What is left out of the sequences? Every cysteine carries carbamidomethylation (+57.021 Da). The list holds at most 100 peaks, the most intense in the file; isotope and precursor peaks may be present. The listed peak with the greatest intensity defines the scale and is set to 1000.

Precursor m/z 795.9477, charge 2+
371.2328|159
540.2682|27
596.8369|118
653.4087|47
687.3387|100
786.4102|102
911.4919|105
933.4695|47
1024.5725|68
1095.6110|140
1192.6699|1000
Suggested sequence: IGDIPAIEEFVFLK
Posterior probability: 90%
Also possible: none
Mods: none | Elemental formula: C77H119N15O21 | Calculated monoisotopic mass: 1589.8705 Da | Error: +6.5 ppm | Share of listed intensity explained: 84% | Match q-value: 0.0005 | Order not fixed by the main ion series: I1-I4, F10-K14
What each peak is:
540.2682: int(PAIEE)
596.8369: y10^2
653.4087: y5
687.3387: int(PAIEEF)
911.4919: y7
1024.5725: y8
1095.6110: y9
1192.6699: y10

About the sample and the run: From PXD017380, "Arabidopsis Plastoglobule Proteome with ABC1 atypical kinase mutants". Taxonomy: Arabidopsis thaliana. The proteins underwent trypsin digestion. The instrument in this experiment was Q Exactive.